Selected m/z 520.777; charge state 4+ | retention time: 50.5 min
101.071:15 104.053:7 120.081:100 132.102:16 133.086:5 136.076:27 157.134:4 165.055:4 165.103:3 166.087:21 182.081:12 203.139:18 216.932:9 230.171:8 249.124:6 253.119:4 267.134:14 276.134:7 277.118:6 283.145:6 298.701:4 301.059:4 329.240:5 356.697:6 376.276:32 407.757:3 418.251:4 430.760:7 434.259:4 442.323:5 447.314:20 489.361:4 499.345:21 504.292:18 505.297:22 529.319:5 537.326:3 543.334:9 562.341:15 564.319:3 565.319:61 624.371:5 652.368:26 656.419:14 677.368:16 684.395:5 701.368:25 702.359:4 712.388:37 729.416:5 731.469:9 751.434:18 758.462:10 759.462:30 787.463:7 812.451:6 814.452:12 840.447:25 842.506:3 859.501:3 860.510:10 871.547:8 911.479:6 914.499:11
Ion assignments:
120.081: imm F
136.076: imm Y
230.171: tag ion
376.276: y1
434.259: b2
447.314: y2
505.297: b3
562.341: y3
624.371: a4
652.368: b4
677.368: y4
751.434: b5
914.499: b6
Best candidate: [TMT6plex]-GFAFVYFENVDDAK[TMT6plex]
Confidence: very strong, 99%
Modifications: a TMT 6/10/11-plex tag on the N-terminus and a TMT 6/10/11-plex tag on K14
Calculated mass: 2079.0719 Da
Explained intensity: 36%
Bond coverage: 9 of 13
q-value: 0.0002
Protein match: Transformer-2 protein homolog beta (Tra2b, P62997)
Organism: Rattus norvegicus
Neutral mass: 2079.079 Da

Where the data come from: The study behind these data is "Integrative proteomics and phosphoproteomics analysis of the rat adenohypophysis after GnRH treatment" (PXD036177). The material is from Rattus norvegicus. Recorded for this sample: material: adenohypophysis; multiplexed conditions: negative control and GnRH (gonadorelin) treated. The protease used was trypsin. MS instrument: Q Exactive HF | fragmentation: HCD.